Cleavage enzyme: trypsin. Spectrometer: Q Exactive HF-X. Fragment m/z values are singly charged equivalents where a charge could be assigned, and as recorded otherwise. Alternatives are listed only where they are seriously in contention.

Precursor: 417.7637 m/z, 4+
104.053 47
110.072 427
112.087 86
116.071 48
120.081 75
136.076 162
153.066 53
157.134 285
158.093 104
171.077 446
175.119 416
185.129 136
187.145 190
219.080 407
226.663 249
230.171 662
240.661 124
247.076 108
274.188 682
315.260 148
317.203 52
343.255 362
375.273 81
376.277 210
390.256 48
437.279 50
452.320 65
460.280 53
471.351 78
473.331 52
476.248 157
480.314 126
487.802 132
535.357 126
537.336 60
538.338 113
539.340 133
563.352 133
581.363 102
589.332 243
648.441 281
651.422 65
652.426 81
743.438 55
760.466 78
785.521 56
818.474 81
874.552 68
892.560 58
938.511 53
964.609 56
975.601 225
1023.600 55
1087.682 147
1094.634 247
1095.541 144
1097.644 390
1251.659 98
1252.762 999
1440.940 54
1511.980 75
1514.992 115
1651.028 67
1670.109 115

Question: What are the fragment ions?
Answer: imm H at 110.07; imm R-NH3 at 112.09; y1-NH3 at 158.09; y1 at 175.12; intact tag at 230.17; b2^2+ at 240.66; a1 at 315.26; b1 at 343.26; y5^2+ at 437.28; a2 at 452.32; b2 at 480.31; y6^2+ at 487.80; b3-H2O at 563.35; b3 at 581.36; y4-NH3 at 743.44; y4 at 760.47; y7 at 1087.68

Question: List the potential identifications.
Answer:
* (tmt)-LHTLTLNK(tmt)NR: 0.99

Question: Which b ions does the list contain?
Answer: b1, b2 and b3.

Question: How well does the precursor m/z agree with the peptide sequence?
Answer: The deviation from the calculated m/z of 417.7635 is +0.5 ppm.

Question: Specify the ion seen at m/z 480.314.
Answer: The signal at m/z 480.314 corresponds to b2, namely the first 2 residues (LH), charge 1+.

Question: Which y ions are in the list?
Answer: y1, y4, y5, y6 and y7.